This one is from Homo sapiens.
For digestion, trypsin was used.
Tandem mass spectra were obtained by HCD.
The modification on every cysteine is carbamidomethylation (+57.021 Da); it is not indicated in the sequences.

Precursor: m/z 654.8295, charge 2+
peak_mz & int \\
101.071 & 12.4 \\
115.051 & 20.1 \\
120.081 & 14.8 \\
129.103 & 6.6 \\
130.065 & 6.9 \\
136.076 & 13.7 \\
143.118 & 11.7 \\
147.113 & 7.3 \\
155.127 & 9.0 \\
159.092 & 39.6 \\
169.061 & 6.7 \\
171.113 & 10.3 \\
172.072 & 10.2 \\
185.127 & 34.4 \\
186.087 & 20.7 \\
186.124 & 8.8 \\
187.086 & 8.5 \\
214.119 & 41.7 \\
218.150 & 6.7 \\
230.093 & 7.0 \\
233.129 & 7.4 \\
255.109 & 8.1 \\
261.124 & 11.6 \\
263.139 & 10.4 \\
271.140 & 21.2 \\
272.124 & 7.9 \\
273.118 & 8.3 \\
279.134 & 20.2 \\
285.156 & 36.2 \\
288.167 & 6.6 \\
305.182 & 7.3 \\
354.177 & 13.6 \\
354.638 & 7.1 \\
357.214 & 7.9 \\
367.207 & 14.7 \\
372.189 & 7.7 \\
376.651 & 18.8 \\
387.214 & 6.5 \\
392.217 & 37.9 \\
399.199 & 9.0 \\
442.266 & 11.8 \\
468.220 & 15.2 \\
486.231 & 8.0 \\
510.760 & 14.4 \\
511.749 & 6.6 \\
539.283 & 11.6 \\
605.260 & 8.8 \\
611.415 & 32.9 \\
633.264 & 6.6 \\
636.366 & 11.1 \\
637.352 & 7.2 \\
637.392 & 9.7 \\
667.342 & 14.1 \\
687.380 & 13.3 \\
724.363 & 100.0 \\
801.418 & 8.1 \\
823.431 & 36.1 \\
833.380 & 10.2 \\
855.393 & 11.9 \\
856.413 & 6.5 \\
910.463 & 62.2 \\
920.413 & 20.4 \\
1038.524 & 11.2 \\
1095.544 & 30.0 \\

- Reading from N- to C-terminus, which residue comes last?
  Lysine (K).

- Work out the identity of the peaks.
  147.113 (y1 +K), 218.150 (y2 +A), 305.182 (y3 +S), 392.217 (y4 +S), 539.283 (y5 +F), 667.342 (y7 +GA), 724.363 (y8 +G), 823.431 (y9 +V), 910.463 (y10 +S), 1038.524 (y11 +Q), 1095.544 (y12 +G), 115.051 (b1 +(carb)-A), 214.119 (b2 +V), 271.140 (b3 +G), 399.199 (b4 +Q), 486.231 (b5 +S), 129.103 (y1-H2O), 510.760 (y11-H2O++), 468.220 (b5-H2O), 186.124 (a2), 186.087 (int(GQ)), 255.109 (int(GQS-H2O)), 273.118 (int(GQS)), 285.156 (int(VGQ)), 372.189 (int(VGQS)), 101.071 (imm(Q)), 120.081 (imm(F))

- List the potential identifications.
  (carb)-AVGQSVGGAFSSAK
Assignment confidence: 0.99

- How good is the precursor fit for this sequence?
  Taking 654.8308 as the calculated m/z, the error equals -1.9 ppm.

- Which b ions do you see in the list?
  b1, b2, b3, b4 and b5.